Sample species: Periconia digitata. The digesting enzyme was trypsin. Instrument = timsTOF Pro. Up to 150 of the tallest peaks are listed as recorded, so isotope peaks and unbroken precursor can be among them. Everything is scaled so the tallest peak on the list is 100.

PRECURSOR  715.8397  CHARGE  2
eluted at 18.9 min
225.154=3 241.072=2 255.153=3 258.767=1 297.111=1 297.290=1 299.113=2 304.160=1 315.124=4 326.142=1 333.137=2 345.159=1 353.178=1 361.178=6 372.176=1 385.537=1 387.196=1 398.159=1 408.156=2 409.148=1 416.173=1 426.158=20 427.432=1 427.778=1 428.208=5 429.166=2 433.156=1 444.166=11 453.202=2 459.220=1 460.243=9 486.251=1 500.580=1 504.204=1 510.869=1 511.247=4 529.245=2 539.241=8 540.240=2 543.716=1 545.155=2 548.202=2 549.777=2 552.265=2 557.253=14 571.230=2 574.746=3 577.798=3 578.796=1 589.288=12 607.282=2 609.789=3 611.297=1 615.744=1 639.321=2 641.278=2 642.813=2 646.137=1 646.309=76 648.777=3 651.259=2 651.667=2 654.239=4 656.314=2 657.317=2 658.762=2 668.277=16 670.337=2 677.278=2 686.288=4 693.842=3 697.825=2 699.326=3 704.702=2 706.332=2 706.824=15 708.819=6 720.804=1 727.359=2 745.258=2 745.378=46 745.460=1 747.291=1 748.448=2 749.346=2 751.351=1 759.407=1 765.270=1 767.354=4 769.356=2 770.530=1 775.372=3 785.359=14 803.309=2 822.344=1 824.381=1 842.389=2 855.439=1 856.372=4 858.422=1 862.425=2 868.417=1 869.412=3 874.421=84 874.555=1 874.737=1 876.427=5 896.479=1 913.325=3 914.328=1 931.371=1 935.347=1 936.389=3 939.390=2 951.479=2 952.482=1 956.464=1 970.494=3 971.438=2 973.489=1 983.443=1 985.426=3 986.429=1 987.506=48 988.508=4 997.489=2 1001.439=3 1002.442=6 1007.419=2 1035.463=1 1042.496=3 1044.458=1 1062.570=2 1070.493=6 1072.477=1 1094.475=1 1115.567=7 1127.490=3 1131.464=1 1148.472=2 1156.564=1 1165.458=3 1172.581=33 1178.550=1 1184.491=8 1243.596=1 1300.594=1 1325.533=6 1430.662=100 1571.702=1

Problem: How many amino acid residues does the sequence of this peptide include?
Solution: A total of 13 residues.

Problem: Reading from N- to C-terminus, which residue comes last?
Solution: R = arginine.

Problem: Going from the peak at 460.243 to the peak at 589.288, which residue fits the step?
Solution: A difference of 129.045 is observed; it matches glutamate (E), residue mass 129.043.

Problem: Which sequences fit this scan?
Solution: EEGQIEVGEVGER
Probability correct: 99%

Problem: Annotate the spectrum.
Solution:
1430.66  prec+
874.42  y8+
646.31  y6+
987.51  y9+
745.38  y7+
1172.58  y11+
426.16  b4-H2O+
668.28  b6-H2O+
706.82  prec-H2O++
785.36  b7+
557.25  b5+
589.29  y5+
444.17  b4+
460.24  y4+
539.24  b5-H2O+
1115.57  y10+
361.18  y3+
1070.49  b10+
428.21  internal EGQI
686.29  b6+
767.35  b7-H2O+
988.51  y9+ M+1
1127.49  b11+
577.80  y11-H2O++
970.49  y9-NH3+
1042.50  a10+
727.36  y7-H2O+
549.78  y10-NH3++
540.24  b5-H2O+ M+1
842.39  b8+
642.81  y12-NH3++
971.44  b9+
416.17  a4+
304.16  y2+
824.38  b8-H2O+

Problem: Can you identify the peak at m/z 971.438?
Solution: m/z 971.438 represents b9+, namely the first 9 residues (EEGQIEVGE), charge 1+.